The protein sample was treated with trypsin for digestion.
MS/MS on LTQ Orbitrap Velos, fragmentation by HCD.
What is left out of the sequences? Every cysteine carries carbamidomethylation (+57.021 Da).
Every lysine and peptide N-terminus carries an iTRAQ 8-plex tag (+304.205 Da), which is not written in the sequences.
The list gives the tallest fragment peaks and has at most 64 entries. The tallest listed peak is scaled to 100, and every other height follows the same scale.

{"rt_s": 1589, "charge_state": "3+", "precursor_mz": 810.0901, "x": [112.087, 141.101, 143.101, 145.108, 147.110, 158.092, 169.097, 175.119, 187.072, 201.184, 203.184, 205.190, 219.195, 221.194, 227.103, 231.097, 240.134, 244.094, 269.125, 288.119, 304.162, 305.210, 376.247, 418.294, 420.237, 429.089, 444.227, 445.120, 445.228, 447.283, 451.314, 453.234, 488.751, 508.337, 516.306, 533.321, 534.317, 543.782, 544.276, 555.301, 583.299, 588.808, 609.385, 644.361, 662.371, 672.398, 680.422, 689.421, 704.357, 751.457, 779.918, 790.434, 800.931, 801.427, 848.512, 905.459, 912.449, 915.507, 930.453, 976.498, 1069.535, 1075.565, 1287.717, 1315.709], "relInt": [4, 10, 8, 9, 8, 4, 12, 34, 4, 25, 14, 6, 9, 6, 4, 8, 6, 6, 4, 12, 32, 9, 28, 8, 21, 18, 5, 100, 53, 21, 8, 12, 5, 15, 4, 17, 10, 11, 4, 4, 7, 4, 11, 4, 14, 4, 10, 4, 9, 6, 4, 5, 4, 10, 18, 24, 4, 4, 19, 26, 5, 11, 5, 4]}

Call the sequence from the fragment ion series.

The neutral mass of the precursor (m/z 810.0901, 3+) is 2427.248 Da.

y ladder as read from the C-terminus, with water plus a proton (19.018) as the base:
y1 451.314: +432.296 = K(+304.21)
y2 508.337: +57.023 = G
y3 609.385: +101.048 = T
y4 680.422: +71.037 = A
y5 751.457: +71.035 = A
y6 848.512: +97.055 = P
What is left from the last y ion to MH+: 1579.74 = an unassigned stretch

Here is the b series, read from the N-terminus and starting from a proton (1.007):
b1 376.247: +375.240 = A with the terminal +304.21
b2 447.283: +71.036 = A
b3 534.317: +87.034 = S
b4 662.371: +128.054 = Q
b5 790.434: +128.063 = Q
b6 905.459: +115.025 = D
b7 976.498: +71.039 = A
b8 1075.565: +99.067 = V

Joining the ladders at b 1075.565 and y 848.512: 505.19 = an unassigned stretch

Together the steps give AASQQDAV<gap 505.19>PAATGK, with each open stretch written as its mass.

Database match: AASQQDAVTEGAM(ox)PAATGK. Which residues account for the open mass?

The gap of 505.19 is TEGAM(ox), calculated 505.184.
Whole peptide: calculated 2427.253 Da, measured 2427.248.

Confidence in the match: 0.99
Fragment annotation: 451.314 y1 +K, 508.337 y2 +G, 609.385 y3 +T, 680.422 y4 +A, 751.457 y5 +A, 848.512 y6 +P, 376.247 b1 +A, 447.283 b2 +A, 534.317 b3 +S, 662.371 b4 +Q, 790.434 b5 +Q, 905.459 b6 +D, 976.498 b7 +A, 1075.565 b8 +V, 516.306 b3-H2O, 644.361 b4-H2O, 240.134 int PAA, 288.119 int TEG, 305.210 tag ion